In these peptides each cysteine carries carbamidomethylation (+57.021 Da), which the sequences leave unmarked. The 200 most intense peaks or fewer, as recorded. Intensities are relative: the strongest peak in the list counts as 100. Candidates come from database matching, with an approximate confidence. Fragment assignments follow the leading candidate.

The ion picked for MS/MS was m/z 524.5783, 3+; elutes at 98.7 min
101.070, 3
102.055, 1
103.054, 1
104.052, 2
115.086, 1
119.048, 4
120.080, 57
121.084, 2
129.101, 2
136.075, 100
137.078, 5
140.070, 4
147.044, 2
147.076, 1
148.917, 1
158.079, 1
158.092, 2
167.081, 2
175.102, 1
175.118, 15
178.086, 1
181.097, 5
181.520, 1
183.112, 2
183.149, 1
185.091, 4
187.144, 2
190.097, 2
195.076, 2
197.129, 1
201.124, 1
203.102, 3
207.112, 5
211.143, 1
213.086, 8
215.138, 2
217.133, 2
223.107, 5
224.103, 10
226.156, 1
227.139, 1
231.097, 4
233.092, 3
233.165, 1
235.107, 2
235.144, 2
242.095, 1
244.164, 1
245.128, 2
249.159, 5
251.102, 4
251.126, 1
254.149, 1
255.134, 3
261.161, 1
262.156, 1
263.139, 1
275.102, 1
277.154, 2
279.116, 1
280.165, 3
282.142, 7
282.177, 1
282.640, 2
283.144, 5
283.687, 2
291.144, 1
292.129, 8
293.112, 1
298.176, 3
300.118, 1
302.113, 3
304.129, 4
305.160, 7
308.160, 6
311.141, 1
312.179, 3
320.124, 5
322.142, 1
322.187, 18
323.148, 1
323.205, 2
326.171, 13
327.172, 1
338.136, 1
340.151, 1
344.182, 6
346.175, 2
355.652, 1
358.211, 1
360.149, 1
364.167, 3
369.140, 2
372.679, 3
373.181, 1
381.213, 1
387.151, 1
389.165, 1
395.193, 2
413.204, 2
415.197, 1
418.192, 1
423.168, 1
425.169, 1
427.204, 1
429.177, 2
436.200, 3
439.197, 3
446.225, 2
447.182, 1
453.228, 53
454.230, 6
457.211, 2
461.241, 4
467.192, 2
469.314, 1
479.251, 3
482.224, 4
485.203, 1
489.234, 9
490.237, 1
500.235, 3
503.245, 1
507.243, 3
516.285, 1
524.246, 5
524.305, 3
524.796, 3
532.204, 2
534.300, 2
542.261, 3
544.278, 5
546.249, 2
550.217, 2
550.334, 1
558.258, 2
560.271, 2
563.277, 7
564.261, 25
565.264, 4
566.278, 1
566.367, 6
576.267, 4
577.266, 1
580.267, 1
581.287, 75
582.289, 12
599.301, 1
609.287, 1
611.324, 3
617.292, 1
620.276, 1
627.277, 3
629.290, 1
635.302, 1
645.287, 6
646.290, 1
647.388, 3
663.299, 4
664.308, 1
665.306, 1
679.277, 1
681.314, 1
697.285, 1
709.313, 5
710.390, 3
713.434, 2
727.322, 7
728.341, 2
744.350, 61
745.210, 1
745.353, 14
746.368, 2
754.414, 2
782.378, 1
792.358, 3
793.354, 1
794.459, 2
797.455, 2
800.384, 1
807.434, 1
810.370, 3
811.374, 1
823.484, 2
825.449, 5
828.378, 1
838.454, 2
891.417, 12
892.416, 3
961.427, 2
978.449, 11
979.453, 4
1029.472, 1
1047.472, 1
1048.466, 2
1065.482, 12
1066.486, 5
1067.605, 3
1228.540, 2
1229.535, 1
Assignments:
ion	m/z
y1 +R	175.118
y2 +F	322.187
y3 +M	453.228
y4 +Q	581.287
y4++	291.144
y5 +Y	744.350
y5++	372.679
y6 +F	891.417
y7 +S	978.449
y8 +S	1065.482
y9 +Y	1228.540
b2 +ET	231.097
b3 +I	344.182
b4 +Y	507.243
b6 +SS	681.314
b7 +F	828.378
y1-NH3	158.092
y2-NH3	305.160
y3-NH3	436.200
y4-H2O	563.277
y4-NH3	564.261
y5-NH3	727.322
y5-NH3++	364.167
y7-NH3	961.427
y8-H2O	1047.472
b2-H2O	213.086
b3-H2O	326.171
b4-H2O	489.234
b5-H2O	576.267
b6-H2O	663.299
b7-H2O	810.370
a1	102.055
a2	203.102
a4	479.251
a7	800.384
internal TI-CO	187.144
internal TI-H2O	197.129
internal SF-CO	207.112
internal TI	215.138
internal YS-CO	223.107
internal YS-H2O	233.092
internal SF	235.107
internal IY-CO	249.159
internal YS	251.102
internal IY	277.154
internal MF	279.116
internal FY-CO	283.144
internal YQ	292.129
internal SSF-H2O	304.129
internal FY	311.141
internal YSS-H2O	320.124
internal SSF	322.142
internal YSS	338.136
internal YQM	423.168
internal FYQ	439.197
internal YSSF	485.203
immonium Q	101.070
immonium M	104.052
immonium F	120.080
immonium Y	136.075
immonium F 13C	121.084
immonium Y 13C	137.078
b3-H2O 13C	327.172
y5++ 13C	373.181
y3 13C	454.230
b4-H2O 13C	490.237
y4-NH3 13C	565.264
b5-H2O 13C	577.266
y4 13C	582.289
b6-H2O 13C	664.308
b6-H2O 13C2	665.306
y5 13C	745.353
b7-H2O 13C	811.374
y6 13C	892.416
y7 13C	979.453
y8 13C	1066.486
y9 13C	1229.535
Peptide: ETIYSSFYQMFR (confident)
Molecular formula: C73H102N16O21S
Calculated mass: 1570.7126 Da
Error: +0.3 ppm
Explained intensity: 73%
Bonds covered: 10 of 11
Measured neutral mass: 1570.713 Da

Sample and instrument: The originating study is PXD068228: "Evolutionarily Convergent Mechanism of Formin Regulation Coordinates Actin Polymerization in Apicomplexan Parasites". The sample originates from Toxoplasma gondii ME49. The sample: strain: ME49; extract: in-gel tryptic digest. Protease for the digest: trypsin. Instrument: Orbitrap Eclipse.